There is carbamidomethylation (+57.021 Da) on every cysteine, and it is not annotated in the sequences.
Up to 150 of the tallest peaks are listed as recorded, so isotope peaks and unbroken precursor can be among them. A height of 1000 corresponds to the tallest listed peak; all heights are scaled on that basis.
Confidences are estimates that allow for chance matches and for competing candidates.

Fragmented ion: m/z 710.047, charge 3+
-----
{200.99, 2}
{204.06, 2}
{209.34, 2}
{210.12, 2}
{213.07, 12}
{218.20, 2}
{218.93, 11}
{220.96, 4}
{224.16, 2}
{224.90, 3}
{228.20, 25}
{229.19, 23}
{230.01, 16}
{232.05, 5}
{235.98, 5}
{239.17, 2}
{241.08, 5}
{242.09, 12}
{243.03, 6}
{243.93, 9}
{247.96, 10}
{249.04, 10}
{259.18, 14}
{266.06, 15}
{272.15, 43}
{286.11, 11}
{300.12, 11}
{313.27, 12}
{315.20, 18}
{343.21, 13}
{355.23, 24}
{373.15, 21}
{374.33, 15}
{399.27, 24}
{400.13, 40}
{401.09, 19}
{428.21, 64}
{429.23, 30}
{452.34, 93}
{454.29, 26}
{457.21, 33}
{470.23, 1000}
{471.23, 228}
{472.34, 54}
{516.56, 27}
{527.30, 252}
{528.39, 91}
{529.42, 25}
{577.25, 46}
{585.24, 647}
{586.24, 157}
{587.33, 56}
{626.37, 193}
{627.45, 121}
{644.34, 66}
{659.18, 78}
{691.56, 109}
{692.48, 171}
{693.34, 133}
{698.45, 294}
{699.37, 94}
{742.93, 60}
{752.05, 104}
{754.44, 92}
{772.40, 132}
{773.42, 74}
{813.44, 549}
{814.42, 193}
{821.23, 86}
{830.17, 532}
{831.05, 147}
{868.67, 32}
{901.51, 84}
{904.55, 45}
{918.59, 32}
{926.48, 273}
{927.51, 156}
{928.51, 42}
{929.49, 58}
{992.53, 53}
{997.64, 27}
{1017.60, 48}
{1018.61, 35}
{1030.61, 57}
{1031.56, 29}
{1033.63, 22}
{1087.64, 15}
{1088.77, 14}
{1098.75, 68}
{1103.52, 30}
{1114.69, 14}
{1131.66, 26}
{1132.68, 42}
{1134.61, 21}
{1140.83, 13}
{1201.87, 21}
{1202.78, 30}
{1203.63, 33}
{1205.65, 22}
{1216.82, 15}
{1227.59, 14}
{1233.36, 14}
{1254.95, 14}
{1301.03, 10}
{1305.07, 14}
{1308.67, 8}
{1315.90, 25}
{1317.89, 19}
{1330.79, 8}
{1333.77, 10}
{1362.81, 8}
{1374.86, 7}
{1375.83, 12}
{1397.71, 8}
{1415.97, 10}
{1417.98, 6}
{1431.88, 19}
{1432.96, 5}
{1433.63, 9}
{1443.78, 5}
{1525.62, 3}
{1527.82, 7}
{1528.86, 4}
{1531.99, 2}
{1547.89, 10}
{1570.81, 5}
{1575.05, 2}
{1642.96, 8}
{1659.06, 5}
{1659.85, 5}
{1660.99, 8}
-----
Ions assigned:
- 272.15: y2
- 373.15: y3
- 470.23: y4
- 585.24: y5
- 698.45: y6
- 813.44: y7
- 926.48: y8
- 997.64: y9
- 752.05: y13^2
- 228.20: b2
- 527.30: b5
- 626.37: b6
- 754.44: b7
- 901.51: b8
- 1030.61: b9
- 1131.66: b10
- 772.40: b14^2
- 830.17: b15^2
- 355.23: y3-18
- 452.34: y4-18
- 742.93: y13-18^2
- 821.23: b15-18^2 or b15-17^2
- 471.23: y4 iso1
- 528.39: b5 iso1
- 586.24: y5 iso1
- 699.37: y6 iso1
- 814.42: y7 iso1
- 927.51: y8 iso1
- 1031.56: b9 iso1
Interpretation: VKDALVQFETALDLDPTPR
How sure: very high, 99%
Modifications: none; Molecular formula: C95H154N24O31; Theoretical neutral mass: 2127.1212 Da; Backbone bonds with an ion: 14 of 18; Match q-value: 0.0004; Residues whose order the peaks leave open: V1-K2, D3-L5, P18-R19

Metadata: Material from Populus tremula x Populus alba was analysed. Experimental condition: strain: INRA 717-1B4; material: leaf; extract: chitin bead affinity pull-down, SDS-PAGE gel slice in-gel tryptic digest. The peptides come from proteins digested with trypsin. The data come from LTQ Orbitrap Velos. Fragments were measured at unit resolution, so match them within 0.5 m/z.